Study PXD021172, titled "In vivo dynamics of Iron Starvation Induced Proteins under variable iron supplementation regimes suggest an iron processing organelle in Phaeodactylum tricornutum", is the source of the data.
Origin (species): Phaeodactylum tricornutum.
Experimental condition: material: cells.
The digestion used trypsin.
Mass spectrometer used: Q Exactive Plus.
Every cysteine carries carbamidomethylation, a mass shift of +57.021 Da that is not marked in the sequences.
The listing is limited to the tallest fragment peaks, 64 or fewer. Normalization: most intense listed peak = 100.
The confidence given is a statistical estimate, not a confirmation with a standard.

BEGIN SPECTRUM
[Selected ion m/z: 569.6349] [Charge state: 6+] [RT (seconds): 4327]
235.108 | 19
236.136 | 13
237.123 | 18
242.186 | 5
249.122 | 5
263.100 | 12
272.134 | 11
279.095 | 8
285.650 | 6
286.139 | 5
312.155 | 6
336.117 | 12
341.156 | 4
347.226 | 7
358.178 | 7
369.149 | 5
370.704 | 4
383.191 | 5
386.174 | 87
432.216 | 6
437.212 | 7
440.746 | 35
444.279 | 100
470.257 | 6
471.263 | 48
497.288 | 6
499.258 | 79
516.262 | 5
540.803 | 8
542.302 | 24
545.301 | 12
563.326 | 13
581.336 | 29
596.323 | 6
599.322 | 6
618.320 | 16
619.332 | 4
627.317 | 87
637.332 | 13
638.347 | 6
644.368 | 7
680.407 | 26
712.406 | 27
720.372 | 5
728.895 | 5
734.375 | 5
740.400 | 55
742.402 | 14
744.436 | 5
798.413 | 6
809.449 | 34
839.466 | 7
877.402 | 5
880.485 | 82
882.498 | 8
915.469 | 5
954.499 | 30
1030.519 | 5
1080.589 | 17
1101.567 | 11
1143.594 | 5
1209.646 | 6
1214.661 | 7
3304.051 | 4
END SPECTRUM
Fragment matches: 347.226 (y3); 444.279 (y4); 581.336 (y5); 680.407 (y6); 809.449 (y7); 880.485 (y8); 440.746 (y8^2); 497.288 (y9^2); 1080.589 (y10); 540.803 (y10^2); 1209.646 (y11); 272.134 (b2); 386.174 (b3); 499.258 (b4); 285.650 (b5^2); 627.317 (b6); 740.400 (b7); 370.704 (b7^2); 839.466 (b8); 954.499 (b9); 1101.567 (b10); 1214.661 (b11); 728.895 (b13^2); 242.186 (y2-H2O); 563.326 (y5-H2O); 596.323 (y11-H2O^2); 369.149 (b3-NH3); 599.322 (b11-NH3^2); 720.372 (b13-NH3^2); 358.178 (a3); 471.263 (a4); 712.406 (a7); 235.108 (DF-CO internal); 263.100 (DF internal); 279.095 (YD internal); 286.139 (DGL internal); 336.117 (YDG internal); 437.212 (AEVH internal)
Top candidate: RDNIAGLVDFLKNPTTYDGLESIAEVHPSIK (99%)
Monoisotopic mass: 3411.7674 Da
Intensity explained: 81%
Bonds covered: 20 of 30
Protein match: Photosystem II extrinsic protein V (psbV, A0T0C6)
Location: 92-122
Precursor neutral mass: 3411.766 Da
Residues whose order the peaks leave open: R1-D2, K12-N13, P14-L20, S29-K31